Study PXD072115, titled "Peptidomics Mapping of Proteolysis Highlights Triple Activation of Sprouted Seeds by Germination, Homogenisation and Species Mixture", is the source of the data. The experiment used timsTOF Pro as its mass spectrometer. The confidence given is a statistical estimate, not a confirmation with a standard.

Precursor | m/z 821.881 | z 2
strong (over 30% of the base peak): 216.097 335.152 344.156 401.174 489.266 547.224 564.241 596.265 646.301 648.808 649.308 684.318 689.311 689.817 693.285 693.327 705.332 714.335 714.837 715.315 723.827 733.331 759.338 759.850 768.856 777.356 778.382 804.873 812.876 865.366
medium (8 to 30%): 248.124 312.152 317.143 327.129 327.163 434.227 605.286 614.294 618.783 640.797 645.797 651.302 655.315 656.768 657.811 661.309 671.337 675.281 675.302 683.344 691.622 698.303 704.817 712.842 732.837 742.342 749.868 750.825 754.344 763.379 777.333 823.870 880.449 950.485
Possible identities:
* SQQGYEATKDTVSSAA (confidence 0.99)
Formula: C67H107N19O29
Calculated monoisotopic mass: 1641.7482 Da
Share of listed intensity explained: 56%
Backbone bonds with an ion: 10 of 15
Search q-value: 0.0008
Source protein: Seed biotin-containing protein SBP65 (LOC101504303, A0A1S2XET4)
Protein positions: 289-304
Species: Cicer arietinum
Termini: one end was not made by the enzyme
Order not fixed by the main ion series: S1-Q2, A7-T8, K9-T11, S14-A15
Explained peaks: 248.12: y3+, 335.15: y4+, 434.23: y5+, 778.38: y8+, 950.49: y10+, 714.34: y14++, 216.10: b2+, 344.16: b3+, 401.17: b4+, 564.24: b5+, 693.29: b6+, 865.37: b8+, 777.36: b15++, 317.14: y4-H2O+, 705.33: y14-H2O++, 327.13: b3-NH3+, 547.22: b5-NH3+, 675.28: b6-H2O+, 596.27: b11-H2O++, 645.80: b12-H2O++, 646.30: b12-NH3++, 689.31: b13-H2O++, 689.82: b13-NH3++, 732.84: b14-H2O++, 733.33: b14-NH3++, 768.86: b15-NH3++, 812.88: parent-H2O++, 714.84: y14++ 13C